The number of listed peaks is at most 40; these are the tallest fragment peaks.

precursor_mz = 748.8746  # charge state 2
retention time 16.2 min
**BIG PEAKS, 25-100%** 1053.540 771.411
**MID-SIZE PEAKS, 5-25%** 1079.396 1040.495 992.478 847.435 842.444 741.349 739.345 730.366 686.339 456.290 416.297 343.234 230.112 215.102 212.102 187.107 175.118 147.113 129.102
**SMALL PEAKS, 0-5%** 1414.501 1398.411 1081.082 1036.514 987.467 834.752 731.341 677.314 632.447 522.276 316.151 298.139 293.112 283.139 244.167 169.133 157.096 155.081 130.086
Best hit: DVTQPNAPGNTNIR
Est. probability: 0.90
Modifications: none; Precursor mass error: -2.2 ppm; Matched intensity: 55%; Backbone bonds with an ion: 6 of 13; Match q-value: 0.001; Organism: Apis mellifera; Observed mass: 1495.735 Da; Order taken from the database: D1-V2, P5-N6, P8-I13
Ion assignments:
- y10, 1053.540
- y7, 771.411
- a2, 187.107
- y1, 175.118
- internal TQ, 230.112
- b2, 215.102
- internal PN, 212.102
- y8, 842.444
- internal PG, 155.081
- b3-18, 298.139
- b3, 316.151
- y10-17, 1036.514
- internal PNA, 283.139

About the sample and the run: The sample under study is from Apis mellifera. enzyme=trypsin. Which instrument? Q Exactive.